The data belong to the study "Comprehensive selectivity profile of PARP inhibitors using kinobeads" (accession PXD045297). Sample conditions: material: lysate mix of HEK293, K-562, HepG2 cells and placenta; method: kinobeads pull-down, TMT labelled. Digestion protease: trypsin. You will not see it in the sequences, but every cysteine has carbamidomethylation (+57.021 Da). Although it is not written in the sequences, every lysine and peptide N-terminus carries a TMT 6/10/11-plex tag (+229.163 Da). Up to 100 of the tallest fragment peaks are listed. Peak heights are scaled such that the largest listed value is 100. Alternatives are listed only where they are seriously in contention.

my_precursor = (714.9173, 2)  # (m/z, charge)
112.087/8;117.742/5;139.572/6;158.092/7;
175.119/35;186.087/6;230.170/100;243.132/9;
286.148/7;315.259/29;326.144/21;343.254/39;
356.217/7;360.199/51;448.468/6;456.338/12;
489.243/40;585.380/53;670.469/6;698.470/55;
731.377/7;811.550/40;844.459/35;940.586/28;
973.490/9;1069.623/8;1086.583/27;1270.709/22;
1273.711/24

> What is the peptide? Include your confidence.
LLELLEEGQR (confidence 99%)

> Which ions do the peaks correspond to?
{"112.09": "imm(R-NH3)", "158.09": "y1-NH3", "175.12": "y1", "186.09": "GQ internal", "230.17": "whole tag", "243.13": "LE internal", "286.15": "y2-NH3", "315.26": "a1", "343.25": "b1", "356.22": "LEL internal", "360.20": "y3", "456.34": "b2", "489.24": "y4", "585.38": "b3", "670.47": "a4", "698.47": "b4", "731.38": "y6", "811.55": "b5", "844.46": "y7", "940.59": "b6", "973.49": "y8", "1069.62": "b7", "1086.58": "y9"}

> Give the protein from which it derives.
Tyrosine-protein kinase JAK3 (JAK3, P52333), residues 1050 to 1059.

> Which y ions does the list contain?
y1, y3, y4, y6, y7, y8 and y9.

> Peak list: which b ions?
b1, b2, b3, b4, b5, b6 and b7.

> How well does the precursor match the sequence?
With a calculated m/z of 714.9166, the error comes to +1.0 ppm.